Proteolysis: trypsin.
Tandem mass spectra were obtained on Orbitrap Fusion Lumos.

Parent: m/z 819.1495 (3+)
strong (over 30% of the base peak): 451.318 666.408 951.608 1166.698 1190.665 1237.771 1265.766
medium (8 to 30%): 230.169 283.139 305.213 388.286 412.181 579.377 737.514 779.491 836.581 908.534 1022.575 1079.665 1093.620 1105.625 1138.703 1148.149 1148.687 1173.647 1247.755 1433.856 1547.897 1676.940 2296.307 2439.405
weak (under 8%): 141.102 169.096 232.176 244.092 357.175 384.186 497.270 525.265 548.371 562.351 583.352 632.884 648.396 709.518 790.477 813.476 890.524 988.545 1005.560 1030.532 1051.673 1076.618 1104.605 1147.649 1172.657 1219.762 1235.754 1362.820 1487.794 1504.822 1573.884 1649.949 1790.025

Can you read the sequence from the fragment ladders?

Precursor at m/z 819.1495 and 3+, hence neutral mass 2454.427 Da.

y series, read from the C-terminus, beginning at water plus a proton (19.018):
y1 451.318: +432.300 = K(+304.21)
y2 579.377: +128.059 = Q
y3 666.408: +87.031 = S
y4 779.491: +113.083 = L/I
y5 908.534: +129.043 = E
y6 1022.575: +114.041 = N
y7 1093.620: +71.045 = A
y8 1190.665: +97.045 = P
y(n) 1504.822: +314.157 = a gap that fits Q + W (order open)
The gap from the last y ion to the whole peptide (MH+) is 950.61, which corresponds to a gap, left open

b ions read from the N-terminal end; the starting point is a proton (1.007):
b1 737.514: +736.507 = K(+304.21) with the terminal +304.21
b2 836.581: +99.067 = V
b3 951.608: +115.027 = D
b4 1079.665: +128.057 = Q
b5 1166.698: +87.033 = S
b6 1265.766: +99.068 = V
b7 1362.820: +97.054 = P
b8 1433.856: +71.036 = A
b9 1547.897: +114.041 = N
b10 1676.940: +129.043 = E
b11 1790.025: +113.085 = L/I
From the last b ion to the whole peptide (MH+ - H2O): 647.40 = a gap, left open

The matched peptide is [TMTpro]-K[TMTpro]VDQSVPANEISQK[TMTpro], calculated mass 2454.426 Da. The mass differences alone cannot distinguish L from I.

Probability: 99%
Fragment annotation: 141.102: internal PA-28, 169.096: internal PA, 244.092: internal DQ, 283.139: internal PAN, 305.213: intact tag, 357.175: internal NEI, 412.181: internal PANE, 451.318: y1, 525.265: internal PANEI, 562.351: y2-17, 579.377: y2, 648.396: y3-18, 666.408: y3, 709.518: a1, 737.514: b1, 779.491: y4, 813.476: prec-17^3, 836.581: b2, 890.524: y5-18, 908.534: y5, 951.608: b3, 1022.575: y6, 1051.673: a4, 1079.665: b4, 1093.620: y7, 1138.703: a5, 1148.687: b5-18, 1166.698: b5, 1172.657: y8-18, 1173.647: y8-17, 1190.665: y8, 1237.771: a6, 1247.755: b6-18, 1265.766: b6, 1362.820: b7, 1433.856: b8, 1487.794: y11-17, 1504.822: y11, 1547.897: b9, 1676.940: b10, 1790.025: b11